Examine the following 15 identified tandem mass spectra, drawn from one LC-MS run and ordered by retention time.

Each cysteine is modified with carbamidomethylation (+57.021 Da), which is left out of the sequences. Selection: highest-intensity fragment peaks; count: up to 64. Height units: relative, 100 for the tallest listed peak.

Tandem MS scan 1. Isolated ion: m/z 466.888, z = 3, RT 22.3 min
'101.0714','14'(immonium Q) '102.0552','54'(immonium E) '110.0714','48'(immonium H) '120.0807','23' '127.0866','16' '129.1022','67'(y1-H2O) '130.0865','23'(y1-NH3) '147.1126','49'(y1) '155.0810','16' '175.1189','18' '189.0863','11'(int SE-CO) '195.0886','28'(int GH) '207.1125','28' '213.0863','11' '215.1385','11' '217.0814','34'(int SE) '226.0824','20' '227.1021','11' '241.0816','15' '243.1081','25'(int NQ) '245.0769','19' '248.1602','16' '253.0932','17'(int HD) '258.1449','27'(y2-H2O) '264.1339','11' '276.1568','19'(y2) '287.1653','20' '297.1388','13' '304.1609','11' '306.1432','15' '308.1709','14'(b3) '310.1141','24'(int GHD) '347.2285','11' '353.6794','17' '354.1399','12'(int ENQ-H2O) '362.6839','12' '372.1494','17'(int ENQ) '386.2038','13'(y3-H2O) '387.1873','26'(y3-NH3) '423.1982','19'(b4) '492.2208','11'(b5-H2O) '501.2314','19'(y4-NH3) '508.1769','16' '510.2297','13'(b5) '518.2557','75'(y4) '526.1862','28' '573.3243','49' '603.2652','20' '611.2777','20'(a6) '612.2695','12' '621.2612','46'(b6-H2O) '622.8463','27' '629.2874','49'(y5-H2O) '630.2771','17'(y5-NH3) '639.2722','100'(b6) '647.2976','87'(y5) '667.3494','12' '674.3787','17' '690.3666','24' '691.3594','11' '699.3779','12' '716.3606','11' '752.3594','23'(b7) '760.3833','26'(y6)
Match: IGHDSELENQEK
Estimated confidence: almost certain
Competing matches: n/a
Elemental formula: C57H91N17O24; Theoretical neutral mass: 1397.6423 Da; Matched intensity: 65%

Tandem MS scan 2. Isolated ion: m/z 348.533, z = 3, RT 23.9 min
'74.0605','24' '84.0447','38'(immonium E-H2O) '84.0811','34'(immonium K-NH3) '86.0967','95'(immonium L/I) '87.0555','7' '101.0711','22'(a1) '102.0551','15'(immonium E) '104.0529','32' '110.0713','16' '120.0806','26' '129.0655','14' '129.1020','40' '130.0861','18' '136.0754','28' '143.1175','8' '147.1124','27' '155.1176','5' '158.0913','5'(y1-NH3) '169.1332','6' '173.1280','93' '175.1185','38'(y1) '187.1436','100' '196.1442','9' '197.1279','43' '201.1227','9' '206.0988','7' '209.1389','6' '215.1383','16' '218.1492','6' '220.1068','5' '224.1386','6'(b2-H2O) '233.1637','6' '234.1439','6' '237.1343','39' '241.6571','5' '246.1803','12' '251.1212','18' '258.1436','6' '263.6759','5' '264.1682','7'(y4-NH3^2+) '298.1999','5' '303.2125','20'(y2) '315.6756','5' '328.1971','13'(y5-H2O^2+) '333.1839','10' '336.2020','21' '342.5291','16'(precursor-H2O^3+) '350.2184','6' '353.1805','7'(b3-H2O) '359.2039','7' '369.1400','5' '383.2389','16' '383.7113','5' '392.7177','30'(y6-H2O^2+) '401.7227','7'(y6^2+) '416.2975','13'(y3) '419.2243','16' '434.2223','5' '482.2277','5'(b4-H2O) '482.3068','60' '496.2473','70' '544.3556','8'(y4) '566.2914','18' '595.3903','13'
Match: QIEEQIKR
Estimated confidence: almost certain
Competing matches: n/a
Elemental formula: C44H78N14O15; Theoretical neutral mass: 1042.5771 Da; Matched intensity: 29%

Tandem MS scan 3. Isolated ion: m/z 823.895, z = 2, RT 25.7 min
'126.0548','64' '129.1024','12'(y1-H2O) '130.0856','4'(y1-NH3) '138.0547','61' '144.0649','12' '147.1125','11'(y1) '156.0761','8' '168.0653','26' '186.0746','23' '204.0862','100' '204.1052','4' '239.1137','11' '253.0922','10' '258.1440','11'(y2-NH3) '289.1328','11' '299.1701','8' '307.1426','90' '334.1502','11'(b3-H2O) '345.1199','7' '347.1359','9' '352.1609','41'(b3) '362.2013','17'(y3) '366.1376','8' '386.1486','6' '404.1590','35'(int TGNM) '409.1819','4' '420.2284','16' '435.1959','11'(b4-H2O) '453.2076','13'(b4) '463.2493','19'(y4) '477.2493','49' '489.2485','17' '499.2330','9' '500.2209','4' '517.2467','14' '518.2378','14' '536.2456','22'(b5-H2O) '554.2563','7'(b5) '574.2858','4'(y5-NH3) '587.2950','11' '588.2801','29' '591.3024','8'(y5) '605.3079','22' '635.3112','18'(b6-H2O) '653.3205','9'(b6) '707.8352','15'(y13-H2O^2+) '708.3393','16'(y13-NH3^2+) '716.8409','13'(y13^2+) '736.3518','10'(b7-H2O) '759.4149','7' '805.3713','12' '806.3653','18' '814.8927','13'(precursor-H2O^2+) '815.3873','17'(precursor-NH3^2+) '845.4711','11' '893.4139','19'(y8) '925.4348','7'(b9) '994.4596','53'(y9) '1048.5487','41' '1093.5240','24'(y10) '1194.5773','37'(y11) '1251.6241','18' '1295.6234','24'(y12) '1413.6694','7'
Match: VDHTTVTGNMQTSQK
Estimated confidence: almost certain
Competing matches: n/a
Elemental formula: C66H111N21O26S; Theoretical neutral mass: 1645.7730 Da; Matched intensity: 40%

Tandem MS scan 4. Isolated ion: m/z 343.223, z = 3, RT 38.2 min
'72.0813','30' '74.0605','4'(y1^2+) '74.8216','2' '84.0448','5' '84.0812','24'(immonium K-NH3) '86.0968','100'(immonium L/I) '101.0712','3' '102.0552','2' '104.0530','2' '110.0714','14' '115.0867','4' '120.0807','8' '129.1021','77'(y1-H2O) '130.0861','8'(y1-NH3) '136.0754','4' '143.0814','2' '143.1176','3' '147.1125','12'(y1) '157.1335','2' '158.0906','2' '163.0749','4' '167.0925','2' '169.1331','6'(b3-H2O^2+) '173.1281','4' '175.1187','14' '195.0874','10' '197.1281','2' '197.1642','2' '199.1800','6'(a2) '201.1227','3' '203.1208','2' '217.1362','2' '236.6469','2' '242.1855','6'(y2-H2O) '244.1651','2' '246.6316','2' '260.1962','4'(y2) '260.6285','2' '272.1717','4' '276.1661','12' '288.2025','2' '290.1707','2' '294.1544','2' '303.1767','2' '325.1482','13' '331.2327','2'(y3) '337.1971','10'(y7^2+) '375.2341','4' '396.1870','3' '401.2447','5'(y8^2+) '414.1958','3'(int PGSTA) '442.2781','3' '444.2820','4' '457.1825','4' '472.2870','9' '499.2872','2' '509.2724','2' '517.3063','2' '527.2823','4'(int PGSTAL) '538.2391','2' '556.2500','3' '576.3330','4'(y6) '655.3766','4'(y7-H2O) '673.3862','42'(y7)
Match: ILKPGSTALK
Estimated confidence: almost certain
Competing matches: n/a
Elemental formula: C47H86N12O13; Theoretical neutral mass: 1026.6437 Da; Matched intensity: 60%

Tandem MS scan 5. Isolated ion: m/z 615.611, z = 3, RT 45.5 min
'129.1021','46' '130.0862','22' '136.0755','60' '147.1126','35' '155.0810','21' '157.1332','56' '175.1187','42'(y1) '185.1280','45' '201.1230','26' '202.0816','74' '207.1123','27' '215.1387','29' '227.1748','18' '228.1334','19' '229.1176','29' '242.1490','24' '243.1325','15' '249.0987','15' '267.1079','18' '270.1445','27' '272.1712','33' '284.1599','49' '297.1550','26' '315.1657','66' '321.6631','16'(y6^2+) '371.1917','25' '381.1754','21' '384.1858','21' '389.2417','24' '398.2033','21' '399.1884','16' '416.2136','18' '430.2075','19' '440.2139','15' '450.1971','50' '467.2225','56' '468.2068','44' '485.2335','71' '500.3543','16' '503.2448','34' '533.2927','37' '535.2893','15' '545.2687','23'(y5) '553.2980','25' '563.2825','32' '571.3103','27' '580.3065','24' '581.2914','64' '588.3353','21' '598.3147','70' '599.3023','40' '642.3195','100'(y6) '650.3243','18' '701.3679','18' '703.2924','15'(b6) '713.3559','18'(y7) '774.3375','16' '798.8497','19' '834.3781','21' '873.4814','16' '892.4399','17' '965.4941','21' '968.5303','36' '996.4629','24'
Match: LCCPATATQEAPGPESR
Estimated confidence: highly likely
Competing matches: n/a
Elemental formula: C74H121N23O28S2; Theoretical neutral mass: 1843.8193 Da; Matched intensity: 11%

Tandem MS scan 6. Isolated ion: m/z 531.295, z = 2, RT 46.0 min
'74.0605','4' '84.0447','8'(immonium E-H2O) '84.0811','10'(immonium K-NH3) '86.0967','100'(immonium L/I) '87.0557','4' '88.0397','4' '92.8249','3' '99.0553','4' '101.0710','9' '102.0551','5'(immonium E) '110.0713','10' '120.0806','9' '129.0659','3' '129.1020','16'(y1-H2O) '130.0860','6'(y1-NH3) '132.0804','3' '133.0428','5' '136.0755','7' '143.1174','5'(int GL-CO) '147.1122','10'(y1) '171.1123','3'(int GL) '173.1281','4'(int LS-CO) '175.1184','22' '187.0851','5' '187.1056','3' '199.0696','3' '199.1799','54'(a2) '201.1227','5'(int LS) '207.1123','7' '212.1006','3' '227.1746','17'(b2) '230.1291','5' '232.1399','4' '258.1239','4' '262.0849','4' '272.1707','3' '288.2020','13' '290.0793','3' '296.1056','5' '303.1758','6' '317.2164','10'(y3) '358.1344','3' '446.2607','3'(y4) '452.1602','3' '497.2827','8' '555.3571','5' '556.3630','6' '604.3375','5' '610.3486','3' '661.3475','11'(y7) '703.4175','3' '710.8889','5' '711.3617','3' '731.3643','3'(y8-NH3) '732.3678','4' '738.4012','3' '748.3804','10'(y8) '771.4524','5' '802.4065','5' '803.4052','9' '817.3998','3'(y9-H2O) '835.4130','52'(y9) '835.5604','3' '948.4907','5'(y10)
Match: LLSSGSAEGLK
Estimated confidence: almost certain
Competing matches: n/a
Elemental formula: C45H80N12O17; Theoretical neutral mass: 1060.5764 Da; Matched intensity: 60%

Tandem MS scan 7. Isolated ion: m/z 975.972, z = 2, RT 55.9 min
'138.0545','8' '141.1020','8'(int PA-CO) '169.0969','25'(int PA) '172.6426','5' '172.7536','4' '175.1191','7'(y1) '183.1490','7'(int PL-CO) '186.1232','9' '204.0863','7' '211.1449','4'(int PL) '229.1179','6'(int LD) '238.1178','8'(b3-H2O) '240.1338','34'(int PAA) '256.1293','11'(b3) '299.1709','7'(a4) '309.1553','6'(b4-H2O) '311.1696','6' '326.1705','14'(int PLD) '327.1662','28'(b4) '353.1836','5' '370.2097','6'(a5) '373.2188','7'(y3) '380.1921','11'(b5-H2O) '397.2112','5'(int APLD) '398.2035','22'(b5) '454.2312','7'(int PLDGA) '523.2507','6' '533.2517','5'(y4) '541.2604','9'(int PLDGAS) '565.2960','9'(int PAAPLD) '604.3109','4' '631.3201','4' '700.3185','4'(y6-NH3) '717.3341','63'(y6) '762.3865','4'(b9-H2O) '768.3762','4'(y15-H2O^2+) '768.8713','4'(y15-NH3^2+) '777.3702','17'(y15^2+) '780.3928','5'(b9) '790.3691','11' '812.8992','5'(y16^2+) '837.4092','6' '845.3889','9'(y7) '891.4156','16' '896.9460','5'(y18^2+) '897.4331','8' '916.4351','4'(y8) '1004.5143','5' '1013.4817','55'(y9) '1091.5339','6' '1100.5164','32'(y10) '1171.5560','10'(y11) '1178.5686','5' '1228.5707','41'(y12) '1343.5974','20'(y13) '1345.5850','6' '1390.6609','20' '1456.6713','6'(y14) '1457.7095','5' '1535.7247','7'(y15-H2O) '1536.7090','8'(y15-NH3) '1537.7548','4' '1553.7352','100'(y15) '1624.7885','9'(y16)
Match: ASPAAPLDGASPAQPSCPTR
Estimated confidence: almost certain
Competing matches: n/a
Elemental formula: C81H131N25O29S; Theoretical neutral mass: 1949.9265 Da; Matched intensity: 82%

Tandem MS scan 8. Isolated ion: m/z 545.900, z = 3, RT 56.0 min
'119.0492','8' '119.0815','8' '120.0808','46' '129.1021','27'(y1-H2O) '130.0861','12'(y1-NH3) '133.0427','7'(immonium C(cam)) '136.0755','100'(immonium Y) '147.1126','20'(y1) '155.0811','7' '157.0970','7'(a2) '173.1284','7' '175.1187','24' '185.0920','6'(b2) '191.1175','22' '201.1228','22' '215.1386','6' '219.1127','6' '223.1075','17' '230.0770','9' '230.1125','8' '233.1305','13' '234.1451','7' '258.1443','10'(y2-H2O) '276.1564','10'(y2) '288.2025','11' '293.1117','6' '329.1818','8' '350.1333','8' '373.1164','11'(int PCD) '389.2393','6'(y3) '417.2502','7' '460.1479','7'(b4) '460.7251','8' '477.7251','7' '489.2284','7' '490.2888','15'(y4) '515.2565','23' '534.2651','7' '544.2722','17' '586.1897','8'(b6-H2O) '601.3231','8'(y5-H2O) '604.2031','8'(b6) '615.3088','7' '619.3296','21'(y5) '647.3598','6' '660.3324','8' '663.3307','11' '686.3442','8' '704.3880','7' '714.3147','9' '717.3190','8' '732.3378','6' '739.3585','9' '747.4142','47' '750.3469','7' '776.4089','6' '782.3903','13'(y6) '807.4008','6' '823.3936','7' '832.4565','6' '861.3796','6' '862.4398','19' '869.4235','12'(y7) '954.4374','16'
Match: SPCDSGYSYETIEK
Estimated confidence: almost certain
Competing matches: n/a
Elemental formula: C69H102N16O28S; Theoretical neutral mass: 1634.6770 Da; Matched intensity: 37%

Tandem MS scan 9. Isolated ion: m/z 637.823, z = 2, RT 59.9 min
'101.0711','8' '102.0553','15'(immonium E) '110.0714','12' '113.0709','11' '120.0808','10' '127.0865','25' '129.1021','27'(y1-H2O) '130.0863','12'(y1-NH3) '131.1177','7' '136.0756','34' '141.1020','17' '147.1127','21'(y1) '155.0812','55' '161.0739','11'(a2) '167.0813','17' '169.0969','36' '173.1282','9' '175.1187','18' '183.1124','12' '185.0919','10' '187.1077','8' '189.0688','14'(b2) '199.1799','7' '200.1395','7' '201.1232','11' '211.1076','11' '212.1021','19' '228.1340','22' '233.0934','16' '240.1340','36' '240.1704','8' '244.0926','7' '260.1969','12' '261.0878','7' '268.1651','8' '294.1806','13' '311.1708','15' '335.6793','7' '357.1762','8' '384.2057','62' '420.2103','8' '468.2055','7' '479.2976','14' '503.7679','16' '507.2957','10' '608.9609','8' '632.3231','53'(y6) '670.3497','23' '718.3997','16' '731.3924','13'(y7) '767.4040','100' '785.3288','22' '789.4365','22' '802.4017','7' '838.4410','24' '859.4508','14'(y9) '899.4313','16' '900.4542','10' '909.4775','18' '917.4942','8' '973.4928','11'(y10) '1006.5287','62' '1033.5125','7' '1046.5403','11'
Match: GMLNGAVPSEATK
Estimated confidence: highly likely
Competing matches: n/a
Elemental formula: C53H91N15O19S; Theoretical neutral mass: 1273.6336 Da; Matched intensity: 16%
Apparently also in the isolation window: GPLPAAPPTAPER, 2+, precursor 637.35. Ions: b2 at 155.0812; y1 at 175.1187; b3 at 268.1651; b6 at 507.2957; y6 at 670.3497; y7 at 767.4040; y8 at 838.4410; y9 at 909.4775; y10 at 1006.5287

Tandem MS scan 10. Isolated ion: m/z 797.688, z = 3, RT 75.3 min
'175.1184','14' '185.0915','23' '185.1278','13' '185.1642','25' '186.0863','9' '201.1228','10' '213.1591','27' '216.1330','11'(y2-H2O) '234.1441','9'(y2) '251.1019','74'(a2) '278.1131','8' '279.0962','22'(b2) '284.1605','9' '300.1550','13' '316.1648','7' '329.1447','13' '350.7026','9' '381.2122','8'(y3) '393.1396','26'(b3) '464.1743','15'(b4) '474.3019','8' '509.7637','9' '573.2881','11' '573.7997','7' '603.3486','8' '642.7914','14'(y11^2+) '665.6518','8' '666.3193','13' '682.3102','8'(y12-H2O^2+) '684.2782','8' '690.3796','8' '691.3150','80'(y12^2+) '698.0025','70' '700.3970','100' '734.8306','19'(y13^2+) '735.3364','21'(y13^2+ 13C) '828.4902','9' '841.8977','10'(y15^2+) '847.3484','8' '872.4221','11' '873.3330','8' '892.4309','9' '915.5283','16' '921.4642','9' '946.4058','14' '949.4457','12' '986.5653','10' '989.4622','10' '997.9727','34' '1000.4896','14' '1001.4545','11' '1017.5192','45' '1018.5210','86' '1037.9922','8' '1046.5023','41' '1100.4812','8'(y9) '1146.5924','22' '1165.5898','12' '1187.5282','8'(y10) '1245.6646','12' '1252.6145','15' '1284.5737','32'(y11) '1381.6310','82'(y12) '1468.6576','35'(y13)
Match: DYNASASTISPPSSMEEDKFSK
Estimated confidence: highly likely
Competing matches: n/a
Elemental formula: C101H155N25O40S; Theoretical neutral mass: 2390.0584 Da; Matched intensity: 36%

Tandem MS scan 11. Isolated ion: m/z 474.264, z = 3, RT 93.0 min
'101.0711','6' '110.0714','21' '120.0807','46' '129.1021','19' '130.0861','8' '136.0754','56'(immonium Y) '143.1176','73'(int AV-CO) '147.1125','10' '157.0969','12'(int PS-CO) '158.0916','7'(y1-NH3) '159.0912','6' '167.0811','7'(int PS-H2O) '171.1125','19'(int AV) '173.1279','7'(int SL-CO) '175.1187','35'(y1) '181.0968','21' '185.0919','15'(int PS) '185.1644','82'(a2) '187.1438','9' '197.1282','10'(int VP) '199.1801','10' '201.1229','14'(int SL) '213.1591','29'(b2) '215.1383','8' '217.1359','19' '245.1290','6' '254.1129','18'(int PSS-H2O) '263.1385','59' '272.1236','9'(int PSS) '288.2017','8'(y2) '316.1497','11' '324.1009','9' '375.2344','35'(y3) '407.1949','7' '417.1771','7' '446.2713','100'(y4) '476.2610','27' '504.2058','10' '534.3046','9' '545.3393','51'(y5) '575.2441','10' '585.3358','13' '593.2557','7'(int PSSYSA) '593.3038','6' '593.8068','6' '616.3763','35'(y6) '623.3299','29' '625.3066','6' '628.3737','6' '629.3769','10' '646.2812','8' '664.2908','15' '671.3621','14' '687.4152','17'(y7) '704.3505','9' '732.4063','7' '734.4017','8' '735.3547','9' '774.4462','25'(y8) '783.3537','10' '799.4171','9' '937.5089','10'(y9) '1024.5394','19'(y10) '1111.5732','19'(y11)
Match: LVPSSYSAAVASLR
Estimated confidence: almost certain
Competing matches: n/a
Elemental formula: C63H105N17O20; Theoretical neutral mass: 1419.7722 Da; Matched intensity: 59%

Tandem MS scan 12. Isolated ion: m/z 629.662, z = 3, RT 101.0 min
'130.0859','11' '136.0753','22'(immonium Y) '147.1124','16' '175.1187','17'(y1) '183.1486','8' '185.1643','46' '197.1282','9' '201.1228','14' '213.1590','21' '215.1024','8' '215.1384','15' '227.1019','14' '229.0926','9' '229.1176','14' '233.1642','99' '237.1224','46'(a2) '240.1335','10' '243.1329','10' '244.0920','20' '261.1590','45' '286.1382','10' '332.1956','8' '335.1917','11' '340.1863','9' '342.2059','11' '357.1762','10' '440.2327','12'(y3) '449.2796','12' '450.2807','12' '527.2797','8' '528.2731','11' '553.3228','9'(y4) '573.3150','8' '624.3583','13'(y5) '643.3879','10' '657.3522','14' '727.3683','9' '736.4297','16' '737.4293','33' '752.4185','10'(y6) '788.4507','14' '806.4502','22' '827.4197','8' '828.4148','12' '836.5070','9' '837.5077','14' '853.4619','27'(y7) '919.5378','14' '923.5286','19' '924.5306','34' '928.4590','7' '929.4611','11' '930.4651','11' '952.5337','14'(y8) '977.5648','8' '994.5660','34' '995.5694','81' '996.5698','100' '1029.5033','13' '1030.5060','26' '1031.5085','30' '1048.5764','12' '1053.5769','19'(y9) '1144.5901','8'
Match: TYNNLDITVTQALQHR
Estimated confidence: almost certain
Competing matches: n/a
Elemental formula: C81H131N25O27; Theoretical neutral mass: 1885.9646 Da; Matched intensity: 15%

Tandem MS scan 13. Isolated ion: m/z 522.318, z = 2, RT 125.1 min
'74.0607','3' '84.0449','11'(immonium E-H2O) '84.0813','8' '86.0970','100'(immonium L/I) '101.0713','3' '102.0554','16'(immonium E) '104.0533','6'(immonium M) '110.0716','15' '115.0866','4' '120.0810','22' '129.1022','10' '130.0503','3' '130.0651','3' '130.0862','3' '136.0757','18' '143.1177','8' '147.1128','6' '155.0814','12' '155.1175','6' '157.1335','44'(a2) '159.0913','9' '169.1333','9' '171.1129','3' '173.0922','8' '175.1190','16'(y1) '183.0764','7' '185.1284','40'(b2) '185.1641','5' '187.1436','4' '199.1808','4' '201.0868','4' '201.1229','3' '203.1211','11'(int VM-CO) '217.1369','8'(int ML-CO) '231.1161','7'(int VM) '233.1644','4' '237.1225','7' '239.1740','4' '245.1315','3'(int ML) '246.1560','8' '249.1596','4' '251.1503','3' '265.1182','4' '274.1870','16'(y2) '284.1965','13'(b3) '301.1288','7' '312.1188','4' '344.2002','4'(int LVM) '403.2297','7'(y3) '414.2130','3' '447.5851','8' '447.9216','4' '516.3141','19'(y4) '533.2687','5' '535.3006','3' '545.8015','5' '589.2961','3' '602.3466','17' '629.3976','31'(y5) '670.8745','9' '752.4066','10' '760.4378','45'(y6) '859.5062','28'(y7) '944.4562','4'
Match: ALVMLLEVR
Estimated confidence: almost certain
Competing matches: n/a
Elemental formula: C47H86N12O12S; Theoretical neutral mass: 1042.6209 Da; Matched intensity: 59%

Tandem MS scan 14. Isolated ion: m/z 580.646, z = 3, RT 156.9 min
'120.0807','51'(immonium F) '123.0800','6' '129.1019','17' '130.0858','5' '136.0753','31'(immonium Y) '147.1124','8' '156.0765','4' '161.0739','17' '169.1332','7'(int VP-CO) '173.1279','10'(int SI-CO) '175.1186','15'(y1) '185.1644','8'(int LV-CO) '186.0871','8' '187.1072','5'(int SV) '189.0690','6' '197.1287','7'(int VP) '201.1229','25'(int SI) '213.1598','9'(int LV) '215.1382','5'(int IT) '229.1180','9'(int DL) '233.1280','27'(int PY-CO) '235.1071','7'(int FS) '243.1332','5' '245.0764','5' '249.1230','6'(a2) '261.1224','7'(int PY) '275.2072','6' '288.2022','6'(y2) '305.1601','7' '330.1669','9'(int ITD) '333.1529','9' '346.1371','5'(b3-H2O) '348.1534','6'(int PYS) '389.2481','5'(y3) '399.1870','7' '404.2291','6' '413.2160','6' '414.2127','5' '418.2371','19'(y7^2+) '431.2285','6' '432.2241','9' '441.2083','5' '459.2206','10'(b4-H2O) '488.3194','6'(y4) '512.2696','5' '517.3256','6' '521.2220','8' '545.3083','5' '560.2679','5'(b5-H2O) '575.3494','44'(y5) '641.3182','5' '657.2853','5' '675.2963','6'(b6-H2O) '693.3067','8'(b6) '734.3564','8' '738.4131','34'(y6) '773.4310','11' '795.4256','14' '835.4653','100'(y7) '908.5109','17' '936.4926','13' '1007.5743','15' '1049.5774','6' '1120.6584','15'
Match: EFSITDLVPYSVTLR
Estimated confidence: almost certain
Competing matches: n/a
Elemental formula: C80H126N18O25; Theoretical neutral mass: 1738.9142 Da; Matched intensity: 64%

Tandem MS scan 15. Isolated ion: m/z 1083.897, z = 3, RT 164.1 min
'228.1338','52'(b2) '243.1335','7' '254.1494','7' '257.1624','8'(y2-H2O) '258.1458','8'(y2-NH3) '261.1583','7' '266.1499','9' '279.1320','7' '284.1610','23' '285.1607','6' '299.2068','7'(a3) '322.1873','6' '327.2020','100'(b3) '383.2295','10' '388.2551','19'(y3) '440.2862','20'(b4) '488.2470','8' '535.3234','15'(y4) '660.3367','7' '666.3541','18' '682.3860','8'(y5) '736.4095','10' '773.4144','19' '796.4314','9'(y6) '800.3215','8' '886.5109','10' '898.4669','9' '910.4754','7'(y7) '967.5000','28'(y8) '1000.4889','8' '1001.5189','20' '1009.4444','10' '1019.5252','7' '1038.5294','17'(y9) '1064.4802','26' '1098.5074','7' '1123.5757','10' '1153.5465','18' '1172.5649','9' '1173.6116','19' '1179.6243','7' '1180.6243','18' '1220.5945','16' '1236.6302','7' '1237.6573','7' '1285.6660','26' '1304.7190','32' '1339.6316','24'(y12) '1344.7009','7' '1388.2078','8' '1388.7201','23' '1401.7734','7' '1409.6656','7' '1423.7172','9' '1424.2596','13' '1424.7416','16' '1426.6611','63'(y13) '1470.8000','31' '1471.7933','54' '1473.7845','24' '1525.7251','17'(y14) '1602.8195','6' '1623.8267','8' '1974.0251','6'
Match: NLVLPGIGSFTIIDGNLVSGEDAGNNFFLQK
Estimated confidence: highly likely
Competing matches: n/a
Elemental formula: C147H229N37O46; Theoretical neutral mass: 3248.6717 Da; Matched intensity: 39%

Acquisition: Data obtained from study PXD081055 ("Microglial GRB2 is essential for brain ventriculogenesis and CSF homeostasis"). The sample is from Mus musculus. Sample conditions: material: whole brain; genotype: microglia-specific Grb2 knockout (Cx3cr1-Cre Grb2 fl/fl); health: hydrocephalus. The protease here was trypsin. Spectra from Q Exactive Plus, fragmentation method HCD.